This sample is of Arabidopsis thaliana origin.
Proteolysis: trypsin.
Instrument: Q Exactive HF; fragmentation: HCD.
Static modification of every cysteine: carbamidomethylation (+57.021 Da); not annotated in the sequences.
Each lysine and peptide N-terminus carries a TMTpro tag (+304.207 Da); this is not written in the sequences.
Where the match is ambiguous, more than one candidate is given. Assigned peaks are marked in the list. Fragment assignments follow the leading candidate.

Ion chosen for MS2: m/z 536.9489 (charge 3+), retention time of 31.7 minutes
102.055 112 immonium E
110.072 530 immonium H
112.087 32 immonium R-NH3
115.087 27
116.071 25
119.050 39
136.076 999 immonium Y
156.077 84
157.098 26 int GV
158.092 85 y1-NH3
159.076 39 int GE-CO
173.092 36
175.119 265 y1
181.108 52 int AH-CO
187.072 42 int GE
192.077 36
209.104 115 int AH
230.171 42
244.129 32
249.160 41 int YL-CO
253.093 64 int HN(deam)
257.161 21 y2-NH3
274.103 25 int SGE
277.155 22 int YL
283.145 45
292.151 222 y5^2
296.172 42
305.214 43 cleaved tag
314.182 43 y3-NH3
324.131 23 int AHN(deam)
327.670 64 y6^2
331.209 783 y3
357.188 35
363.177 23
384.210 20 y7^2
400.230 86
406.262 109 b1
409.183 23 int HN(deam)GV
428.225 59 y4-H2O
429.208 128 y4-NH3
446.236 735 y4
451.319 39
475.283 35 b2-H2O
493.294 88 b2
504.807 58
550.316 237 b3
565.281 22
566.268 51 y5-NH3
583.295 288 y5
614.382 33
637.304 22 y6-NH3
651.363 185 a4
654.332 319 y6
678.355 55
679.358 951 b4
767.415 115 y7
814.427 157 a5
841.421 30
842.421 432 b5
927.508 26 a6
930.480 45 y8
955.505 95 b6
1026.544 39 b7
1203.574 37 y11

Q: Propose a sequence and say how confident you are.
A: TSGEYLAHN(deam)GVR
Certainty: high
Lower-ranked matches: n/a

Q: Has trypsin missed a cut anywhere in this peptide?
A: Missed cleavages: none.

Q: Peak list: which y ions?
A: y1, y3, y4, y5, y6, y7, y8 and y11.